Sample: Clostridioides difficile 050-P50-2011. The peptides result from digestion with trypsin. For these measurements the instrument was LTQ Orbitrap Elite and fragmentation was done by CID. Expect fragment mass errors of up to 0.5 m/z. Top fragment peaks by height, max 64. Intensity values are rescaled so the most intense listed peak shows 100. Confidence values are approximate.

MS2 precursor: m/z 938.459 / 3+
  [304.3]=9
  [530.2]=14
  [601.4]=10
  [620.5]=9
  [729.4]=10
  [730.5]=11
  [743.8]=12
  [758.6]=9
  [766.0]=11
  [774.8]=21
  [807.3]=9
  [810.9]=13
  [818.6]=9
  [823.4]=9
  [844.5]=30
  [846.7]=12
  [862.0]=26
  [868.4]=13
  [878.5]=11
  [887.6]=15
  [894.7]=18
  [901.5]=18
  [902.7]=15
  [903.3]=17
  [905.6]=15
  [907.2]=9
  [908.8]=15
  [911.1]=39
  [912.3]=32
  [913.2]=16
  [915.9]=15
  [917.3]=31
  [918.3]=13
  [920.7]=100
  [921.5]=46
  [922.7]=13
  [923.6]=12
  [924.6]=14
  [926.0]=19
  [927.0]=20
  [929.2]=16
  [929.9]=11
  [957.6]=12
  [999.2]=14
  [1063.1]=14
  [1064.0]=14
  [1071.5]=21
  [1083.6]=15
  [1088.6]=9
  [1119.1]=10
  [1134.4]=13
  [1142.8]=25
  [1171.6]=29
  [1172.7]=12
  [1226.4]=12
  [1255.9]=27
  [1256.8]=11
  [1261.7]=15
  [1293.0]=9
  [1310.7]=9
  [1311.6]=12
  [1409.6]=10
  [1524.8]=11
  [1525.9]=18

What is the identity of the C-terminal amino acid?
R = arginine.

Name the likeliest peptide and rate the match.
{"TLYDRYQLGEAVDFANIDKAPEER": 0.99}

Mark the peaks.
y2 = 304.3, y4 = 530.2, y5 = 601.4, b10++ = 620.5, y6 = 729.4, y7 = 844.5, y8 = 957.6, y9 = 1071.5, y10 or b20++ = 1142.8, b22++ = 1255.9, b11 = 1310.7, b12 = 1409.6, b13 = 1524.8

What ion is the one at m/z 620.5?
Ion: b10++. m/z: 620.5. Corresponds to the first 10 residues (TLYDRYQLGE), charge 2+.

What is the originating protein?
Elongation factor Tu (tuf1, Q18CE4), residues 35 to 58.

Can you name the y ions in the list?
y2, y4, y5, y6, y7, y8 and y9.

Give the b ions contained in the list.
b10, b11, b12, b13 and b22.